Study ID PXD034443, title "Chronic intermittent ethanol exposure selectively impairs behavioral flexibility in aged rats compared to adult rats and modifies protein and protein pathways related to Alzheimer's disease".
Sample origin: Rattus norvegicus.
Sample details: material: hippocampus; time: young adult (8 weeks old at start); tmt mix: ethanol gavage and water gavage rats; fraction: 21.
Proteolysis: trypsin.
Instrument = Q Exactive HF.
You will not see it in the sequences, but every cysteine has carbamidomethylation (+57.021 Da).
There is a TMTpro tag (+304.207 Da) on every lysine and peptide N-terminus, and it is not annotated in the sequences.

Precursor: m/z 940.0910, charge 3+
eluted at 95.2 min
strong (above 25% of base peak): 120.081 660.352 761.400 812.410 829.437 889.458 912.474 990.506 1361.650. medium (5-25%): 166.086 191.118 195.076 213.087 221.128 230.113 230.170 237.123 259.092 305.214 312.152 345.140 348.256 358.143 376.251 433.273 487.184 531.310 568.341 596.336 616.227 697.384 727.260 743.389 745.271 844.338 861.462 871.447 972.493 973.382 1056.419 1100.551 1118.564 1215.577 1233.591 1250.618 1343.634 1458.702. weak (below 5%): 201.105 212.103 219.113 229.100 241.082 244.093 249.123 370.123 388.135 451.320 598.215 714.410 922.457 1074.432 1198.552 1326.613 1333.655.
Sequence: PEETQTQDQPMEEEEVETFAF - 0.98
Modified residues: only the fixed ones
Precursor error: +0.4 ppm
Bonds covered: 11 of 20
Organism: Rattus norvegicus
Measured neutral mass: 2817.251 Da
Cleavage: one end was not made by the enzyme
Interpreted peaks: F immonium 120.081, y1 166.086, internal PM-CO 201.105, internal TQ-H2O 212.103, y2-H2O 219.113, internal TF-CO 221.128, internal PM 229.100, internal TQ 230.113, y2 237.123, internal EE-H2O 241.082, internal QD 244.093, internal TF 249.123, internal EE 259.092, cleaved tag 305.214, internal TQD 345.140, internal PME 358.143, internal EEE-H2O 370.123, internal EEE 388.135, internal PMEE 487.184, b2 531.310, internal PMEEE 616.227, b3 660.352, b4-H2O 743.389, internal PMEEEE 745.271, b4 761.400, a5 861.462, b5-H2O 871.447, b5 889.458, b6-H2O 972.493, b6 990.506, b7-H2O 1100.551, b7 1118.564, b8-H2O 1215.577, b8 1233.591, a9 1333.655, b9-H2O 1343.634, b9 1361.650, b10 1458.702